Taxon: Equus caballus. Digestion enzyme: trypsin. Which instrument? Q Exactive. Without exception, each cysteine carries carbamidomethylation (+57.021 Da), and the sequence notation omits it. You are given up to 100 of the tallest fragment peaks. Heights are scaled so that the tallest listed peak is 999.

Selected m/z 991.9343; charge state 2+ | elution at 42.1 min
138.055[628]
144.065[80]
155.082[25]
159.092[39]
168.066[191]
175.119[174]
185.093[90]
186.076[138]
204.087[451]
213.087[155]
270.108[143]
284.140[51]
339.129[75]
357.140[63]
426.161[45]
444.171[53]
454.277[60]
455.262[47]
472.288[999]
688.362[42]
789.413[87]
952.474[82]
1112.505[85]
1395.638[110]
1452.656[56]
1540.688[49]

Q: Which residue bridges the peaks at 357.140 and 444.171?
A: The spacing of 87.031 matches serine (S), whose residue mass is 87.032.

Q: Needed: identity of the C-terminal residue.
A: R = arginine.

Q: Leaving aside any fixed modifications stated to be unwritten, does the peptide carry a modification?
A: No modification to report.

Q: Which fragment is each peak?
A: 175.119: y1 +R, 472.288: y4 +PTV, 688.362: y6 +TD, 789.413: y7 +T, 952.474: y8 +Y, 1112.505: y9 +C, 1395.638: y11 +PW, 1452.656: y12 +G, 213.087: b2 +PD, 270.108: b3 +G, 357.140: b4 +S, 444.171: b5 +S, 454.277: y4-18, 455.262: y4-17, 339.129: b4-18, 426.161: b5-18, 185.093: a2, 155.082: internal GP, 284.140: internal PW, 159.092: imm. W

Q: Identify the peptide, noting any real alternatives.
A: PDGSSSGPWCYTTDPTVR
Confidence: almost certain, 99%

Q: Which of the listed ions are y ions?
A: y1, y4, y6, y7, y8, y9, y11 and y12.

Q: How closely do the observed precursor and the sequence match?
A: We calculate m/z 991.9311, so the error is +3.2 ppm.

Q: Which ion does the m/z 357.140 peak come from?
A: mz=357.140; ion=b4; description=the first 4 residues (PDGS), charge 1+